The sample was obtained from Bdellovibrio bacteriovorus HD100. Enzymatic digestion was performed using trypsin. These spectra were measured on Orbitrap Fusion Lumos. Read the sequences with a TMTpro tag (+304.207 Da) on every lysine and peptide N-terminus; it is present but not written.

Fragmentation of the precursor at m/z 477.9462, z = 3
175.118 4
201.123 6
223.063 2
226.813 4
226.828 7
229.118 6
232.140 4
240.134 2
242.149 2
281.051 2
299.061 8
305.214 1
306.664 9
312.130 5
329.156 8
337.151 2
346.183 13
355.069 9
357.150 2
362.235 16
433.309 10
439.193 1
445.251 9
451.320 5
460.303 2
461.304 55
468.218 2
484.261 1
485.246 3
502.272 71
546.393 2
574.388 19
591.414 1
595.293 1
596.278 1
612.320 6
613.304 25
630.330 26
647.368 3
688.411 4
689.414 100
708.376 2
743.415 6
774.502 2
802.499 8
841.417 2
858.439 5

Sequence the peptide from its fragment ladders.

The precursor ion at m/z 477.9462 carries charge 3+, so its neutral mass is 1430.817 Da.

y ions read from the C-terminal end; the starting point is water plus a proton (19.018):
y1 175.118: +156.100 = R
y2 232.140: +57.022 = G
y3 346.183: +114.043 = N
y4 445.251: +99.068 = V
y5 502.272: +57.021 = G
y6 630.330: +128.058 = Q
y7 743.415: +113.085 = L/I
y8 858.439: +115.024 = D
Last y ion to MH+: 573.39 = maybe L/I + R, after taking off the terminal +304.21; order not shown

b series, read from the N-terminus, starting from a proton (1.007):
b1 362.235: +361.228 = G with the terminal +304.21
b2 461.304: +99.069 = V
b3 574.388: +113.084 = L/I
b4 689.414: +115.026 = D
b5 802.499: +113.085 = L/I

The matching sequence is GVLDLQGVNGR, which has a calculated mass of 1430.817 Da. The mass differences alone cannot distinguish L from I.

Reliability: firm, 99%
Peak assignments: 175.118: y1, 232.140: y2, 346.183: y3, 445.251: y4, 502.272: y5, 630.330: y6, 743.415: y7, 858.439: y8, 362.235: b1, 461.304: b2, 574.388: b3, 689.414: b4, 802.499: b5, 329.156: y3-NH3, 485.246: y5-NH3, 613.304: y6-NH3, 841.417: y8-NH3, 433.309: a2, 546.393: a3, 774.502: a5, 201.123: internal LD-CO, 229.118: internal LD, 242.149: internal LQ, 305.214: tag ion